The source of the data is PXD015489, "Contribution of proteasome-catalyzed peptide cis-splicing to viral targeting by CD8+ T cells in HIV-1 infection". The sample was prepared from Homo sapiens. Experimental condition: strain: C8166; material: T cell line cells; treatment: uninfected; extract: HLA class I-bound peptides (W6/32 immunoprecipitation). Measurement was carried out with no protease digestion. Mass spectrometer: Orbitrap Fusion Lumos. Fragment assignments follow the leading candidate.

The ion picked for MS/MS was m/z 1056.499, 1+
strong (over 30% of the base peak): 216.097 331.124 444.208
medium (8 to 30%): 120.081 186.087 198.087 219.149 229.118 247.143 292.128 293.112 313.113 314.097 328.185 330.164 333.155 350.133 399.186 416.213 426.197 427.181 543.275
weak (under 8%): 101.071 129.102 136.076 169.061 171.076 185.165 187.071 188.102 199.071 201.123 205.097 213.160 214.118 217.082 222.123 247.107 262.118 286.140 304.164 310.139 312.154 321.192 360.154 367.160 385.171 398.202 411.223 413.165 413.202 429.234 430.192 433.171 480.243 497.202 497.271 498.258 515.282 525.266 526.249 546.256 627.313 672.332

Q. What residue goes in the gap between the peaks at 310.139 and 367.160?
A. The observed gap, 57.021, agrees with the residue mass of glycine (G), 57.021.

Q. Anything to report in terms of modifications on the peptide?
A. Negative.

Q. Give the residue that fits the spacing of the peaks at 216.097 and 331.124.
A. It works out to 115.027, which fits aspartate (D) (residue mass 115.027).

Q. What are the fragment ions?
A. 331.12 b_3+, 216.10 b_2+, 444.21 b_4+, 416.21 a_4+, 229.12 internal DL, 333.16 internal FGQ, 330.16 internal TDL, 120.08 imm F, 427.18 b_4-NH3+, 543.28 b_5+, 186.09 internal GQ, 426.20 b_4-H2O+, 328.19 internal DLV, 292.13 y_2-H2O+, 247.14 internal VF, 219.15 internal VF-CO, 515.28 a_5+, 188.10 a_2+, 201.12 internal DL-CO, 199.07 internal TD-H2O, 310.14 y_2+, 312.15 internal TDL-H2O, 525.27 b_5-H2O+, 367.16 y_3+, 526.25 b_5-NH3+, 185.17 internal LV-CO, 101.07 imm Q, 497.20 y_4-NH3+, 205.10 internal FG, 213.16 internal LV, 429.23 internal TDLV, 672.33 b_6-H2O+, 217.08 internal TD, 304.16 internal VFG, 136.08 imm Y

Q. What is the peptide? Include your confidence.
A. NTDLVFGQY (confident)

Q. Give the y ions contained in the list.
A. y2 and y3.

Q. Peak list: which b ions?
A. b2, b3, b4 and b5.

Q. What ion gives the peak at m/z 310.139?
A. m/z 310.139 corresponds to y_2+, i.e. the last 2 residues (QY), charge 1+.